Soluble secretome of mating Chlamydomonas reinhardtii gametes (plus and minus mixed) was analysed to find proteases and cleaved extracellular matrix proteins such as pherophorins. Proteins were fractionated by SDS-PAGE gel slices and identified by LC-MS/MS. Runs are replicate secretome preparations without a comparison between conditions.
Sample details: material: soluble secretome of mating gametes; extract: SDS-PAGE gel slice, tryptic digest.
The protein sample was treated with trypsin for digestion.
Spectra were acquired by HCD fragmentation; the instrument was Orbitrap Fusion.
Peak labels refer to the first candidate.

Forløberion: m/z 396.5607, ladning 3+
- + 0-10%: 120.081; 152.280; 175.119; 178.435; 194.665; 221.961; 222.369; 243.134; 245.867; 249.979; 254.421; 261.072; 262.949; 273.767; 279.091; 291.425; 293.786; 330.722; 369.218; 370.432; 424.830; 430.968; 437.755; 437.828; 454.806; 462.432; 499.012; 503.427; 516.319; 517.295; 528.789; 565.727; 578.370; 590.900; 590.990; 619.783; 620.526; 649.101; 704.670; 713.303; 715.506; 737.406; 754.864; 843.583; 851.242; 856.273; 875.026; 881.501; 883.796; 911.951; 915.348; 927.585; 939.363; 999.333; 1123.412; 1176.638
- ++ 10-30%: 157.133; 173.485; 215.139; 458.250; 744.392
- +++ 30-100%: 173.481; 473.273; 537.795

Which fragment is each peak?
175.119 y1 +R, 458.250 y3 +PW, 437.755 y6²⁺ +IFR, 473.273 y7²⁺ +A, 537.795 y8²⁺ +E, 243.134 b2 +IE, 744.392 y5-NH3, 528.789 y8-H2O²⁺, 215.139 a2, 120.081 immonium F

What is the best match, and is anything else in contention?
* IEAIFRPWR (firm, 98%)

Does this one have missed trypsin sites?
No, none.

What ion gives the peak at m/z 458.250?
The identity of the m/z 458.250 peak is y3: the last 3 residues (PWR), charge 1+.

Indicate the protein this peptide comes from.
Nitrogen regulatory protein PII (GLB1, A0ABF7PHF3), residues 82 to 90 (not unique: other genes encoding it, 1).

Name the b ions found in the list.
b2.